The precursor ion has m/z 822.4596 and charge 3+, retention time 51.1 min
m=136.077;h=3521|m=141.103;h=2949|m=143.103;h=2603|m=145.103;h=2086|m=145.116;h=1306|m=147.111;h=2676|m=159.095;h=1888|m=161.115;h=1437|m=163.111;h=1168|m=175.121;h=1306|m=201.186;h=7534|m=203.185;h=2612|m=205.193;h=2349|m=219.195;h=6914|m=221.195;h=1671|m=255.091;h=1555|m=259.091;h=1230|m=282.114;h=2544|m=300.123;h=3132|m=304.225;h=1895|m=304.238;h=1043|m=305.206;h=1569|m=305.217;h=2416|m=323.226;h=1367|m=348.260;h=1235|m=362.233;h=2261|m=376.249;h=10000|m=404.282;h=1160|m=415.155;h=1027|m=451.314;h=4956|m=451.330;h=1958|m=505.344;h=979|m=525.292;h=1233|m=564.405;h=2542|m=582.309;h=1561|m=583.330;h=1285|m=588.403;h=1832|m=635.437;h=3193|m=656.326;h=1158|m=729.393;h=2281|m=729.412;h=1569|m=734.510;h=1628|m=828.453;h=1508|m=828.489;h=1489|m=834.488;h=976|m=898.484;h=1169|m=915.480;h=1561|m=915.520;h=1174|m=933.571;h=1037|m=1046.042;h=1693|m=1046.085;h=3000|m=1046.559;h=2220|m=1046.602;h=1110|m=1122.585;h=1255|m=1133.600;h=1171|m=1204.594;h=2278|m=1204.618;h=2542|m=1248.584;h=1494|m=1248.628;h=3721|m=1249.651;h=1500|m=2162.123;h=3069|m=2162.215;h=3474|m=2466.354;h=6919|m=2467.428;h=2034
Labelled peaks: y1 +K(+304.21) at 451.31; y2 +L at 564.41; y3 +A at 635.44; y4 +V at 734.51; b1 +(+304.21)-G at 362.23; b2 +Y at 525.29; b3 +G at 582.31; b4 +F at 729.39; b5 +V at 828.45; b6 +S at 915.48; b8 +FA at 1133.60; b9 +D at 1248.63; imm. Y at 136.08
Interpretation: (+304.21)-GYGFVSFADPSDLAVALK(+304.21)
P(correct): 99%
Close rivals: none
PTMs: an iTRAQ 8-plex tag on the N-terminus and an iTRAQ 8-plex tag on K18
Theoretical neutral mass: 2464.3463 Da
Mass error: +4.3 ppm
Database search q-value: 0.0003
Protein: RRM domain-containing protein (Ahy_A01g003002, A0A445ES16)
Residues: 173-190
Protein's organism: Arachis hypogaea
Observed mass: 2464.357 Da
Residues whose order the peaks leave open: F7-A8, P10-A14

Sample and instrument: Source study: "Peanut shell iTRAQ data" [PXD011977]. The sample comes from Arachis hypogaea. Sample conditions: run type: fraction series; material: shell; extract: high-pH reversed-phase peptide fraction; itraq channels: mixed treatment conditions. Cleavage enzyme: trypsin. The measurements were made on TripleTOF 5600.